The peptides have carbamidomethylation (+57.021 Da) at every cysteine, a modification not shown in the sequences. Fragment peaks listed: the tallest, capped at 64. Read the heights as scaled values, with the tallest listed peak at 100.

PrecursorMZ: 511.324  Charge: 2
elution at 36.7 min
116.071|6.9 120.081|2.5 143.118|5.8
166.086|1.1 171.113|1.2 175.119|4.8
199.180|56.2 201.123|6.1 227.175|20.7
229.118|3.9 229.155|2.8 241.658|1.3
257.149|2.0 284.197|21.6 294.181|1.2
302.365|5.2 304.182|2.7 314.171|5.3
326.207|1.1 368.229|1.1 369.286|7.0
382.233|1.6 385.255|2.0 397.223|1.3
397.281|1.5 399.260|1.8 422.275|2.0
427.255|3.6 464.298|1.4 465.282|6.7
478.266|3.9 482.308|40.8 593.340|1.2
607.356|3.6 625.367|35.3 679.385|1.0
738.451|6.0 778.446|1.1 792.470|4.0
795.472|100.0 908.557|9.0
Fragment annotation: y1 +R (175.119) | y3 +PL (385.255) | y4 +P (482.308) | y4²⁺ (241.658) | y5 +E[Methyl] (625.367) | y6 +I (738.451) | y7 +G (795.472) | y8 +L (908.557) | b2 +LL (227.175) | b3 +G (284.197) | b4 +I (397.281) | y3-NH3 (368.229) | y4-H2O (464.298) | y4-NH3 (465.282) | y5-H2O (607.356) | y5-H2O²⁺ (304.182) | y7-NH3 (778.446) | a2 (199.180) | a4 (369.286) | LG-CO internal (143.118) | LG internal (171.113) | IE[Methyl]-CO internal (229.155) | IE[Methyl] internal (257.149) | GIE[Methyl] internal (314.171) | LGIE[Methyl] internal (427.255)
Putative peptide: LLGIE[Methyl]PPLR
How sure: strong, 90%
Elemental formula: C48H84N12O12 | Calculated monoisotopic mass: 1020.6332 Da | Intensity explained: 88% | Backbone bonds with an ion: 7 of 8 | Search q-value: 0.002 | Protein match: NADH-quinone oxidoreductase subunit D (nuoD, Q5ZRU1) | Residues: 85-93 | Organism: Legionella pneumophila | Observed mass: 1020.633 Da

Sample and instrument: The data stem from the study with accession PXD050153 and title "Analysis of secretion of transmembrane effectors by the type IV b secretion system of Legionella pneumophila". The sample was obtained from Legionella pneumophila. The sample was digested using trypsin. Peptides were fragmented with HCD and the spectra were recorded on Q Exactive.